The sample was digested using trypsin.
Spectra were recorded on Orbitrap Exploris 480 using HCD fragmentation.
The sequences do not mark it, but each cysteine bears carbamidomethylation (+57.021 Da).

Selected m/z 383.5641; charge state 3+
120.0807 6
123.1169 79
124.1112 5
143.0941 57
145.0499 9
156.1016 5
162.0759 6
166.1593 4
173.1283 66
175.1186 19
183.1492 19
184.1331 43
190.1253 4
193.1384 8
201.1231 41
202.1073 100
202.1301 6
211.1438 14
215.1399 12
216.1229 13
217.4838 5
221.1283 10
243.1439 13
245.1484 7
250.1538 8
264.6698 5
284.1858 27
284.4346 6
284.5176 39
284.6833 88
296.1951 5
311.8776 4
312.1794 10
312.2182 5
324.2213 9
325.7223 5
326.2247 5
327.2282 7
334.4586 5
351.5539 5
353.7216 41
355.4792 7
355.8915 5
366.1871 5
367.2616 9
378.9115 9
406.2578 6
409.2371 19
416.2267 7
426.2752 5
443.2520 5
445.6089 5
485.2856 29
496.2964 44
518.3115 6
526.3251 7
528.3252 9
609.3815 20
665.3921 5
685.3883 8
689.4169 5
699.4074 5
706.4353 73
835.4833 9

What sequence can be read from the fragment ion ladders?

At charge 3+, a precursor m/z of 383.5641 gives a neutral mass of 1147.670 Da.

With water plus a proton (19.018) as the starting point, the y ladder from the C-terminus reads:
y1 175.1186: +156.1008 = R
y2 312.1794: +137.0608 = H
y4 496.2964: +184.1170 = a gap that could be A + L/I
y5 609.3815: +113.0851 = L/I
y6 706.4353: +97.0538 = P
y7 835.4833: +129.0480 = E
From the final y ion to the whole peptide (MH+): 313.19 = residues left unassigned

Here is the b series, read from the N-terminus and starting from a proton (1.007):
b2 201.1231: +200.1158 = a gap that could be L/I + S, or T + V
b4 443.2520: +242.1289 = a gap that could be E + L/I, or K + N

b 201.1231 plus y 835.4833 differs from the neutral mass plus two protons by 113.08 = L/I

Reading, N- to C-terminus: [gap 200.1158]LEPL[gap 184.1170]HR (unresolved stretches are given as masses). L is written for L/I.

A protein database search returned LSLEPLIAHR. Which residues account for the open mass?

200.1158: LS, 200.116 by calculation
184.1170: IA, 184.121 by calculation
Peptide mass: 1147.671 Da (calculated).

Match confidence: 99%
Ion assignments: a(2) 173.13, y(1) 175.12, b(2) 201.12, b(3)-18 296.20, y(2) 312.18, y(6)^2 353.72, y(3)-17 366.19, y(7)-18^2 409.24, b(4) 443.25, y(4) 496.30, y(5) 609.38, y(6)-17 689.42, y(6) 706.44, y(7) 835.48